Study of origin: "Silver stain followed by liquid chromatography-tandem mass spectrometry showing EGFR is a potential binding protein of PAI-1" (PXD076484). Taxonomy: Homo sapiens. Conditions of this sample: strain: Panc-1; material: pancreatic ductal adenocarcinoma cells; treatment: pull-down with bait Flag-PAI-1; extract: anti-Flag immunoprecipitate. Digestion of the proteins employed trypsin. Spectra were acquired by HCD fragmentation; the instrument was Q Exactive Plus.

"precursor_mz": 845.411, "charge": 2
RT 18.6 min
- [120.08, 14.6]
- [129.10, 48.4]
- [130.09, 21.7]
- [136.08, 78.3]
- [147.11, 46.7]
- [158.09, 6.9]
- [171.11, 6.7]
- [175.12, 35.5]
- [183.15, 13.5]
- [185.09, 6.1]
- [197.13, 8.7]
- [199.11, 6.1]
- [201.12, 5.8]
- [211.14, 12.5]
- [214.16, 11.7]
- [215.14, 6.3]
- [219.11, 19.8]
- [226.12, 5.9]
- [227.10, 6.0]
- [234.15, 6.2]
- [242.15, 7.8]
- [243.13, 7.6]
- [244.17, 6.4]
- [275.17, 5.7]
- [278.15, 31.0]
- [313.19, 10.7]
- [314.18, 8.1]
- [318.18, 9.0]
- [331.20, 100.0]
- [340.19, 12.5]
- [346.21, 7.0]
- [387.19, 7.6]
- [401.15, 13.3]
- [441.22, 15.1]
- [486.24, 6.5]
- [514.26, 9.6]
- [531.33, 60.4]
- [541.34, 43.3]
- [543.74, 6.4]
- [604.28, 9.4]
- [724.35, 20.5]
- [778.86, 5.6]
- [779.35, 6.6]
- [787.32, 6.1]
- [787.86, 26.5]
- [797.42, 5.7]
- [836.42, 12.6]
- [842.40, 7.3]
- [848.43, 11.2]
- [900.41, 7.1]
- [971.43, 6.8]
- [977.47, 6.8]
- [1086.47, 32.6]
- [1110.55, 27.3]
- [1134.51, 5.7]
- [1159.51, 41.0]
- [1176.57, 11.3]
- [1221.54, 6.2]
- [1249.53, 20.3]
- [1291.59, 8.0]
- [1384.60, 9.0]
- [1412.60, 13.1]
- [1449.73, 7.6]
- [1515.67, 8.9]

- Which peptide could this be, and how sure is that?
  IERDAQEMADSLGVR
Confidence in the match: 90%
Could also be: none

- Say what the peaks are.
  y1-NH3 = 158.09, y1 = 175.12, a2 = 215.14, b2 = 243.13, y3-NH3 = 314.18, internal-ADSL = 387.19, y5 = 531.33, y13++ = 724.35, parent-H2O++ = 836.42, b7 = 842.40, y8 = 848.43, y9 = 977.47, b10 = 1159.51, y11 = 1176.57, y12 = 1291.59
Probably co-isolated: DQREEELGEYYMK, charge 2, m/z 845.38; its peaks: y1 = 147.11, y2 = 278.15, y3 = 441.22, y4 = 604.28, b7 = 900.41, b9 = 1086.47, b10 = 1249.53, b11 = 1412.60